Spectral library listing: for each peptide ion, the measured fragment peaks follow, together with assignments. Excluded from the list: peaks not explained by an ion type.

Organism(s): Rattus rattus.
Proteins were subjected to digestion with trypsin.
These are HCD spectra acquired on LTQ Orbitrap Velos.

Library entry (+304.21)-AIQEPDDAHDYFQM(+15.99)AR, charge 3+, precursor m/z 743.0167
101.071	17	immonium Q
102.055	8	immonium E
110.071	84	immonium H
112.087	4	immonium R-NH3
136.076	4	immonium Y
158.092	9	y1-NH3
175.119	23	y1
246.156	10	y2
305.211	8	tag ion
324.130	8	int DAH
328.114	29	int PDD
329.194	6	y3-CH4SO
348.253	6	a1
376.247	100	b1
399.150	6	int PDDA
439.157	6	int DDAH
457.254	8	y4-CH4SO
461.338	10	a2
489.332	41	b2
604.321	19	y5-CH4SO
617.389	28	b3
651.234	6	int PDDAHD
698.833	6	b10++
718.437	7	a4
746.432	20	b4
767.384	48	y6-CH4SO
882.411	46	y7-CH4SO
1019.469	8	y8-CH4SO
1073.539	9	b7
1090.514	6	y9-CH4SO
Posterior probability: 0.99